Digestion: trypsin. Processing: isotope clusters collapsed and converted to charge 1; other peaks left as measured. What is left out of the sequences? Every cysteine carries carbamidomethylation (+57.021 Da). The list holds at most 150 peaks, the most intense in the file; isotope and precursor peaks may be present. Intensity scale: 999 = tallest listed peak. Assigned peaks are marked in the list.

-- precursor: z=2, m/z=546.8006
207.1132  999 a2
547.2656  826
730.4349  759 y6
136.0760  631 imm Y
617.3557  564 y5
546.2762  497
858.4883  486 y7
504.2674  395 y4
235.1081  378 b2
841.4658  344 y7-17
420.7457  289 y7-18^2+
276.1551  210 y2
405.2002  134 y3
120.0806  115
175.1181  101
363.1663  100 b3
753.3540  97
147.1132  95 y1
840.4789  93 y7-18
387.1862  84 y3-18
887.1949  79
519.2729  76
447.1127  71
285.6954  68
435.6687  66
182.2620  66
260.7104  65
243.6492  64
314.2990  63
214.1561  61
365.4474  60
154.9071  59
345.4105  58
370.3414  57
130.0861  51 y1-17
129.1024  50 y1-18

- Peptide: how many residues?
  9 amino acid residues.

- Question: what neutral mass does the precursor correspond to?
  Mass (neutral) 1091.587 Da, computed as (m/z − 1.00728) × 2.

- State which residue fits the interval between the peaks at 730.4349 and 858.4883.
  The two peaks differ by 128.0534; this matches glutamine (Q), residue mass 128.0586.

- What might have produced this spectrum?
  1) AYQLLVEEK (99%)

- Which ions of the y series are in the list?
  y1, y2, y3, y4, y5, y6 and y7.